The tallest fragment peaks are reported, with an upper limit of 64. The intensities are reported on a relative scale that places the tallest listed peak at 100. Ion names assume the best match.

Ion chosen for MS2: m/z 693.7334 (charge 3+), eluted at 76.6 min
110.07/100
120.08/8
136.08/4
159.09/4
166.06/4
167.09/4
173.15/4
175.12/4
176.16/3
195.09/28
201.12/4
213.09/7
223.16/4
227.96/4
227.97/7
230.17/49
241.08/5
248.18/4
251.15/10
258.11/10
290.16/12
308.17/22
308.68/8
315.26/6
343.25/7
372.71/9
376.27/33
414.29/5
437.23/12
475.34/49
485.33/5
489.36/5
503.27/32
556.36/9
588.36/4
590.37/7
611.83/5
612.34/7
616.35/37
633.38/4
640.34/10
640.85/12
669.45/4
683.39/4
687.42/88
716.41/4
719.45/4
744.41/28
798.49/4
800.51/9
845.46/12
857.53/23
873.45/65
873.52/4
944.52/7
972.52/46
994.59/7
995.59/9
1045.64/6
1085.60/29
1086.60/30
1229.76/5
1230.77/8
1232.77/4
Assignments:
376.27: y1
475.34: y2
590.37: y3
687.42: y4
800.51: y5
857.53: y6
994.59: y7
503.27: b3
616.35: b4
744.41: b5
873.45: b6
972.52: b7
1085.60: b8
611.83: b9++
640.34: b10++
588.36: a4
716.41: a5
845.46: a6
944.52: a7
167.09: int. HG-CO
195.09: int. HG
213.09: int. PD
223.16: int. LH-CO
251.15: int. LH
258.11: int. QE
308.17: int. LHG
110.07: immonium H
230.17: whole tag
640.85: b10++ 13C
1086.60: b8 13C
What it could be:
1. (tmt)-GSEIQEVLHGLPDVK(tmt), very high, 99%
Modifications: a TMT 6/10/11-plex tag on the N-terminus and a TMT 6/10/11-plex tag on K15 | Formula: C87[13C]8H157N21[15N]2O28 | Mass error: +0.3 ppm | Explained intensity: 80% | Bonds covered: 12 of 14 | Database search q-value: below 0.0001 | Neutral mass: 2078.178 Da

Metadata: Species: Drosophila melanogaster. Experimental condition: material: embryos; time: 18-24 h after egg laying; extract: anti-HA immunoprecipitation; mixed conditions: BRWD3-HA IP and Oregon-R control IP, 3 replicates each. Digested with trypsin. Measured on Orbitrap Fusion (HCD).